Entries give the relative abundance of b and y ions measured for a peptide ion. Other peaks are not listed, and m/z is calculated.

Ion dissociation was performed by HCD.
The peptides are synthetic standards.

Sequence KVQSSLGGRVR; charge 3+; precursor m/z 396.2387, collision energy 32
* <175.12, 0.38> y1
* <228.17, 0.05> b2
* <272.67, 0.04> y5^2+
* <274.19, 0.04> y2
* <329.21, 0.05> y6^2+
* <372.73, 0.11> y7^2+
* <416.24, 0.41> y8^2+
* <480.27, 1.00> y9^2+
* <487.31, 0.02> y4
* <529.81, 1.00> y10^2+
* <544.33, 0.17> y5
* <657.42, 0.04> y6
* <744.45, 0.12> y7
* <757.42, 0.03> b8
* <831.48, 0.17> y8

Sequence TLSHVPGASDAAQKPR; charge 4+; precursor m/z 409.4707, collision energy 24
* <175.12, 0.03> y1
* <215.14, 0.07> b2
* <220.12, 0.01> b4^2+
* <269.65, 0.03> b5^2+
* <272.17, 0.06> y2
* <291.49, 0.01> y8^3+
* <300.18, 0.01> y5^2+
* <318.18, 0.01> b6^2+
* <335.70, 0.11> y6^2+
* <366.53, 0.62> y11^3+
* <393.22, 0.05> y7^2+
* <400.27, 0.04> y3
* <436.73, 0.08> y8^2+
* <439.23, 0.19> b4
* <445.24, 0.05> y13^3+
* <472.25, 0.07> y9^2+
* <474.25, 0.63> y14^3+
* <483.24, 0.03> b10^2+
* <500.76, 0.21> y10^2+
* <511.94, 0.23> y15^3+
* <518.76, 0.01> b11^2+
* <528.33, 0.05> y4
* <538.30, 0.12> b5
* <549.29, 1.00> y11^2+
* <598.82, 0.14> y12^2+
* <692.37, 0.01> b7
* <785.43, 0.02> y7
* <872.46, 0.02> y8
* <1000.52, 0.01> y10

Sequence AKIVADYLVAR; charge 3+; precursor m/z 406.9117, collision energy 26
* <173.12, 0.04> y3^2+
* <175.12, 0.12> y1
* <200.14, 0.04> b2
* <229.66, 0.05> y4^2+
* <246.16, 0.27> y2
* <299.68, 0.02> b6^2+
* <311.19, 0.02> y5^2+
* <313.22, 0.02> b3
* <345.22, 1.00> y3
* <381.21, 0.01> b7^2+
* <412.29, 0.05> b4
* <458.31, 0.39> y4
* <483.33, 0.04> b5
* <574.35, 0.01> y10^2+
* <598.36, 0.20> b6
* <621.37, 0.07> y5
* <736.40, 0.02> y6
* <761.42, 0.21> b7
* <807.44, 0.02> y7
* <874.50, 0.03> b8
* <906.50, 0.01> y8

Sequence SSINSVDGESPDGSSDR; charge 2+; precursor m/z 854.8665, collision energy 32
* <175.07, 0.07> b2
* <175.12, 0.20> y1
* <288.16, 0.03> b3
* <290.15, 0.04> y2
* <377.18, 0.06> y3
* <402.20, 0.04> b4
* <464.21, 0.04> y4
* <489.23, 0.07> b5
* <521.23, 0.63> y5
* <636.26, 0.04> y6
* <733.31, 0.45> y7
* <820.34, 0.59> y8
* <949.39, 0.11> y9
* <1006.41, 0.68> y10
* <1121.43, 1.00> y11
* <1220.50, 0.30> y12
* <1307.53, 0.31> y13
* <1421.58, 0.21> y14

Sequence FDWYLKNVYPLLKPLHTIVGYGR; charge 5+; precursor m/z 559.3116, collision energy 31
* <175.12, 0.08> y1
* <263.10, 0.30> b2
* <449.18, 0.09> b3
* <451.75, 0.07> y8^2+
* <452.23, 0.49> y4
* <521.98, 0.25> y14^3+
* <551.29, 1.00> y5
* <556.81, 0.26> y10^2+
* <576.34, 0.07> y15^3+
* <620.86, 0.20> y11^2+
* <664.38, 0.20> y6
* <677.40, 0.14> y12^2+
* <690.07, 0.09> y18^3+
* <733.95, 0.14> y13^2+
* <765.43, 0.18> y7
* <782.47, 0.76> y14^2+
* <970.56, 0.08> y17^2+
* <1066.54, 0.10> b8
* <1112.62, 0.21> y10

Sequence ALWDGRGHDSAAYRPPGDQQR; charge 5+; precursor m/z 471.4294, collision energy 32
* <175.12, 0.22> y1
* <185.13, 0.21> b2
* <303.18, 0.05> y2
* <350.67, 0.02> y6^2+
* <399.20, 0.08> y7^2+
* <431.24, 0.25> y3
* <477.25, 0.06> y8^2+
* <486.23, 0.02> b4
* <543.26, 0.33> b5
* <558.78, 0.20> y9^2+
* <594.30, 0.49> y10^2+
* <604.29, 0.05> y16^3+
* <623.30, 0.51> y17^3+
* <629.82, 0.41> y11^2+
* <661.64, 1.00> y18^3+
* <673.33, 0.51> y12^2+
* <700.34, 0.05> y6
* <723.67, 0.24> y19^3+
* <730.85, 0.21> y13^2+
* <797.39, 0.14> y7

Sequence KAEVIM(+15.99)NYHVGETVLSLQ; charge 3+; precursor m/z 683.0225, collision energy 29
* <147.08, 1.00> y1
* <200.14, 0.02> b2
* <260.16, 0.26> y2
* <329.18, 0.03> b3
* <347.19, 0.06> y3
* <428.25, 0.03> b4
* <460.28, 0.02> y4
* <541.33, 0.03> b5
* <551.77, 0.05> b9^2+
* <601.31, 0.06> b10^2+
* <629.82, 0.04> b11^2+
* <688.37, 0.02> b6
* <694.34, 0.14> b12^2+
* <744.86, 0.38> b13^2+
* <794.40, 0.31> b14^2+
* <802.41, 0.01> b7
* <850.94, 0.20> b15^2+
* <894.45, 0.15> b16^2+
* <951.00, 0.03> b17^2+
* <965.48, 0.02> b8
* <1102.54, 0.02> b9
* <1201.60, 0.01> b10

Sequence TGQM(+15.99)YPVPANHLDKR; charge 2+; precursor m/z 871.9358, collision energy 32
* <159.08, 0.05> b2
* <175.12, 0.18> y1
* <287.14, 0.24> b3
* <303.21, 0.56> y2
* <418.24, 0.05> y3
* <434.17, 0.32> b4
* <475.76, 0.09> y8^2+
* <531.32, 0.05> y4
* <573.82, 0.07> y10^2+
* <597.23, 0.12> b5
* <655.35, 0.04> y11^2+
* <668.38, 0.08> y5
* <793.35, 0.07> b7
* <853.46, 0.05> y7
* <950.52, 0.78> y8
* <1049.59, 0.08> y9
* <1146.64, 1.00> y10
* <1309.70, 0.17> y11
* <1440.66, 0.06> b13

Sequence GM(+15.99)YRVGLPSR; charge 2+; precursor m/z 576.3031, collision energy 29
* <175.12, 1.00> y1
* <205.06, 0.16> b2
* <359.20, 0.43> y3
* <474.27, 0.41> y8^2+
* <524.23, 0.10> b4
* <529.31, 0.79> y5
* <628.38, 0.60> y6
* <793.40, 0.52> b7
* <977.49, 0.15> b9